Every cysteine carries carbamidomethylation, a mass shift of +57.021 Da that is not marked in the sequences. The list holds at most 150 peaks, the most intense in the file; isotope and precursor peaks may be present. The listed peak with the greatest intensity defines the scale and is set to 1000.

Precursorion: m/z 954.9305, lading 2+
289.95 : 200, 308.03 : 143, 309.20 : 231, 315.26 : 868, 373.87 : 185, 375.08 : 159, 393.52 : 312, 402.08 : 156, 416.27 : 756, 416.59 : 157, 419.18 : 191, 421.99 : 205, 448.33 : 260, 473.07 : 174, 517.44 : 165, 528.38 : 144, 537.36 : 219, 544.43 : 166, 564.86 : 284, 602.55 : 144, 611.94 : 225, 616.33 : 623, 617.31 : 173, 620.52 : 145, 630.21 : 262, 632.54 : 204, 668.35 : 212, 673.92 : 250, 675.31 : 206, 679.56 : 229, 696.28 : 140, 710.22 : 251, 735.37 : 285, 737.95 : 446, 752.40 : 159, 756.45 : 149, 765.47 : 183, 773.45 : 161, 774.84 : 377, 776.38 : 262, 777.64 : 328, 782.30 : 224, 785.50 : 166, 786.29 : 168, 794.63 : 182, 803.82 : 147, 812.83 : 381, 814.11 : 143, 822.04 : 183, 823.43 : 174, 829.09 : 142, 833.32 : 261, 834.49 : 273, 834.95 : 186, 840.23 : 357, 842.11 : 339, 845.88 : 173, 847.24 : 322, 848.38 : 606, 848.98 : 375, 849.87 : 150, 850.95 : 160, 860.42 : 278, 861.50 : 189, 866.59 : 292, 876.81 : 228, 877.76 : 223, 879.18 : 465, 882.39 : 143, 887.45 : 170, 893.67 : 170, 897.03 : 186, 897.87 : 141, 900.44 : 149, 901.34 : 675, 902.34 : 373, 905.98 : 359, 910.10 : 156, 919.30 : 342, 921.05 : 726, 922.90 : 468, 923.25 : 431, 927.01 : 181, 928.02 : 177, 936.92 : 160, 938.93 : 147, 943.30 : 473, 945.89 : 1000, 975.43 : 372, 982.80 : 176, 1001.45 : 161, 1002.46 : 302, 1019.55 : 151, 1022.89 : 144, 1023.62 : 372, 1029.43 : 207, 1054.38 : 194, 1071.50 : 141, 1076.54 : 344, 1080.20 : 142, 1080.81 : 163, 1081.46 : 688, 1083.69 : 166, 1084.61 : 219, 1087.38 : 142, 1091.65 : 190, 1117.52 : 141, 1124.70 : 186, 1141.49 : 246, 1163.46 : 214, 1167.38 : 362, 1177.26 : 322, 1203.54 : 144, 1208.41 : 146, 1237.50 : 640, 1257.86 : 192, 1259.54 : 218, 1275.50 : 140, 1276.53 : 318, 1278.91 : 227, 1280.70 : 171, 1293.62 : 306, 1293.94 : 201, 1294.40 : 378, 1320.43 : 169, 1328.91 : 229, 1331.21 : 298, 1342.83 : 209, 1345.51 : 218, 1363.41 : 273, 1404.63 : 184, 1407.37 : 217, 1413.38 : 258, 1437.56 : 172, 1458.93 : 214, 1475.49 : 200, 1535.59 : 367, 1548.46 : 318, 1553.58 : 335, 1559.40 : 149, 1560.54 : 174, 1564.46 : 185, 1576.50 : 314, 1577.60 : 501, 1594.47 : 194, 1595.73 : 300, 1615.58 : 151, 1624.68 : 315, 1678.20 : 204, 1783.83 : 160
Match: VNAGCNGCTDMISLTPAK - confident
Mods: only the fixed ones | Formula: C76H129N23O28S3 | Calculated monoisotopic mass: 1907.8540 Da | Backbone bonds with an ion: 8 of 17 | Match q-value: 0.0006 | Protein's organism: Prymnesium parvum | Observed mass: 1907.846 Da | Stretches of unproven order: V1-N2, G4-N6, G7-C8, M11-L14, P16-K18
Ions assigned: 945.89 (prec-H2O^2), 315.26 (y3), 416.27 (y4), 616.33 (y6 or b6), 848.38 (y16^2), 812.83 (y15^2), 975.43 (y9), 1076.54 (y10), 1624.68 (y15), 1293.62 (y12), 860.42 (y8), 833.32 (b8), 1163.46 (b11-NH3), 861.50 (y8 M+1)

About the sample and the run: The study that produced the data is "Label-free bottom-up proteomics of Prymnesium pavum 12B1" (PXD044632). Biological source: Prymnesium parvum. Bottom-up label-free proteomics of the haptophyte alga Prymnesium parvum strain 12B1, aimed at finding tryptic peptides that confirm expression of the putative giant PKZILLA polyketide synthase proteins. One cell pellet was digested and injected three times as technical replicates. The sample: strain: 12B1; material: lyophilized cell pellet; extract: tryptic peptides (urea/SDS lysate). The peptides result from digestion with trypsin. Note that the data were acquired on Orbitrap Fusion with CID fragmentation. Fragment m/z values are accurate only to about 0.5.